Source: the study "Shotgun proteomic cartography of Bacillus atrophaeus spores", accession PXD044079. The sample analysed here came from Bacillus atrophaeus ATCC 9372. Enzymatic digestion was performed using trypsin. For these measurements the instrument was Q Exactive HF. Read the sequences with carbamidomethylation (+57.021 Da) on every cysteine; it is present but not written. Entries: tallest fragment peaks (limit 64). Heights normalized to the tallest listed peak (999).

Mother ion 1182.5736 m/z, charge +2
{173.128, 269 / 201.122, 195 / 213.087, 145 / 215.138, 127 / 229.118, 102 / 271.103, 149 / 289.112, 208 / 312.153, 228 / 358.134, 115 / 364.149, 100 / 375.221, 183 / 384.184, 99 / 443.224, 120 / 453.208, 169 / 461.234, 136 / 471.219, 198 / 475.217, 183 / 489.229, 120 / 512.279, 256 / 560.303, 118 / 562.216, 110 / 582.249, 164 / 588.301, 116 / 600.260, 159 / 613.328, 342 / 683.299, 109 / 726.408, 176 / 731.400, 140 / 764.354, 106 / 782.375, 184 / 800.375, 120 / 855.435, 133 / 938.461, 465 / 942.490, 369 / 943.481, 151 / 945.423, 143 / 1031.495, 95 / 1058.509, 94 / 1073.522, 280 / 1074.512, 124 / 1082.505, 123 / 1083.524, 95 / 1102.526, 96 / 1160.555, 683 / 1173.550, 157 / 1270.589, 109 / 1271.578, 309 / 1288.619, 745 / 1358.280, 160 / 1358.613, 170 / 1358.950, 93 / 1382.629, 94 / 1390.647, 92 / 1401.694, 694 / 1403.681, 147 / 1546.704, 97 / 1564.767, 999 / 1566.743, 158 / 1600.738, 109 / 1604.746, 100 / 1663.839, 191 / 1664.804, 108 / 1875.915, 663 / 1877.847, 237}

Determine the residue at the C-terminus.
That is lysine (K).

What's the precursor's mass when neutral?
Neutral mass: 2363.133 Da; formula: (m/z − 1.00728) × 2.

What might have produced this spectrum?
SISGGSPDVYIQSMSELTHVEK
Probability correct: 99%

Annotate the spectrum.
- 173.13: a(2)
- 201.12: b(2)
- 213.09: internal-PD
- 215.14: internal-LT
- 229.12: internal-VE
- 289.11: internal-SGGS
- 312.15: internal-PDV
- 375.22: y(3)
- 384.18: b(5)-H2O
- 461.23: a(6)
- 471.22: b(6)-H2O
- 475.22: internal-PDVY
- 489.23: b(6)
- 512.28: y(4)
- 588.30: internal-PDVYI
- 613.33: y(5)
- 683.30: b(8)-H2O
- 726.41: y(6)
- 782.38: b(9)-H2O
- 800.38: b(9)
- 938.46: y(16)++
- 942.49: y(8)
- 945.42: b(10)-H2O
- 1058.51: b(11)-H2O
- 1073.52: y(9)
- 1082.51: y(20)++
- 1160.56: y(10)
- 1173.55: p-H2O++
- 1270.59: y(11)-H2O
- 1271.58: y(11)-NH3
- 1288.62: y(11)
- 1401.69: y(12)
- 1564.77: y(13)
- 1663.84: y(14)
- 1875.92: y(16)